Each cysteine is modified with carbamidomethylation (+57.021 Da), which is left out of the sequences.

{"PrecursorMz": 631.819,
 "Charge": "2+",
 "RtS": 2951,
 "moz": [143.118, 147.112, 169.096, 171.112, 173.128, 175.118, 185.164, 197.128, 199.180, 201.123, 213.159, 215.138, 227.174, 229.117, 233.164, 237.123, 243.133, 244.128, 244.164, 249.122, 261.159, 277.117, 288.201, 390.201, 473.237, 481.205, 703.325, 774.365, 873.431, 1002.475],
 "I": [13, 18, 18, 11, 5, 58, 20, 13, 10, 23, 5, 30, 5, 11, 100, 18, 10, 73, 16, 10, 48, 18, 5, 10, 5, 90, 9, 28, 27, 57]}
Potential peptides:
* LFEVATQ(deam)YYK | 95%
Theoretical neutral mass: 1261.6231 Da; Explained intensity: 40%; Backbone bonds with an ion: 6 of 9; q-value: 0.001
Marked peaks: 147.112: y1; 233.164: a2; 261.159: b2; 390.201: b3; 473.237: y3; 703.325: y5; 774.365: y6; 873.431: y7; 1002.475: y8

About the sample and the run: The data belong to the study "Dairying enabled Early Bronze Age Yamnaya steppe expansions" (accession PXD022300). Ancient dental calculus from individuals of the western Eurasian steppe, from the Eneolithic to the Late Bronze Age, was analysed by shotgun palaeoproteomics. The aim was to detect dietary milk proteins and their animal source, and to test whether dairying began at the start of the Early Bronze Age. Each run is one individual's calculus extract. Conditions of this sample: organism: Homo sapiens; material: dental calculus (ancient). The peptides result from digestion with trypsin. Which instrument? Q Exactive HF.